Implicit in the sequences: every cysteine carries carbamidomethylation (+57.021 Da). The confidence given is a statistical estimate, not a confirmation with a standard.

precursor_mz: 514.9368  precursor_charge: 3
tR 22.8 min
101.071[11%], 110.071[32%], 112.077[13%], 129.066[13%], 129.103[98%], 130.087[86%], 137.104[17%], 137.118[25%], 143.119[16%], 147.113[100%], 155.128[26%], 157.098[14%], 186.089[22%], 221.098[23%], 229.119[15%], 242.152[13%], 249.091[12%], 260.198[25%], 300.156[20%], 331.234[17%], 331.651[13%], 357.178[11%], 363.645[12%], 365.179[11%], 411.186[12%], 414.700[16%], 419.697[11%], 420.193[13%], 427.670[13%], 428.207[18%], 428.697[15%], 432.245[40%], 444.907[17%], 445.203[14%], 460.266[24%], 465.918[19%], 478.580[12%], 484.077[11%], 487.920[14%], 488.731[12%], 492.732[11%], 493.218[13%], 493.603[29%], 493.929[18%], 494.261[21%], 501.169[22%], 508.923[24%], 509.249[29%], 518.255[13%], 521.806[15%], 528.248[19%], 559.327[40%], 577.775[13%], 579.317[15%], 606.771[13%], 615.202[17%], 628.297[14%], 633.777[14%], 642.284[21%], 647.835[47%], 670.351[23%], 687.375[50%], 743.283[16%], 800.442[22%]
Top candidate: M[Oxidation]THDNKLQVEAIK
Assignment confidence: very strong
Modified residues: oxidation on M1; Calculated monoisotopic mass: 1541.7872 Da; Bonds covered: 12 of 12; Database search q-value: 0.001; Protein's organism: Escherichia coli; Observed mass: 1541.789 Da; Order not fixed by the main ion series: none
Explained peaks: y1 147.113, y1-H2O 129.103, y1-NH3 130.087, y6 687.375, y11^2+ 647.835, y5 559.327, immonium H 110.071, prec-NH3^3+ 509.249, y2 260.198, prec-H2O^3+ 508.923, y4 460.266, y6-NH3 670.351, a2 221.098, b4 501.169, y7 800.442, b11^2+ 642.284, y12^3+ 465.918, int QVEA 428.207, b5 615.202, y3 331.234, b6 743.283, y9^2+ 521.806, b7^2+ 428.697, y10^2+ 579.317, b11-NH3^2+ 633.777, b10^2+ 606.771, b7-NH3^2+ 420.193, b6-NH3^2+ 363.645, b2 249.091, b7-H2O^2+ 419.697, b8^2+ 492.732, immonium Q 101.071

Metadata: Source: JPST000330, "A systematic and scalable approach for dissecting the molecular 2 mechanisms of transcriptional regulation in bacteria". The sample was obtained from Escherichia coli. The study combines massively parallel reporter assays, DNA affinity chromatography with SILAC mass spectrometry, and information-theoretic modelling to dissect bacterial promoters in Escherichia coli. Promoter DNA regions, such as those of dgoR and purT, are used as baits to identify the transcription factors that bind them, with scrambled DNA as a control. The protease used was trypsin. MS instrument: LTQ Orbitrap Elite | fragmentation: HCD.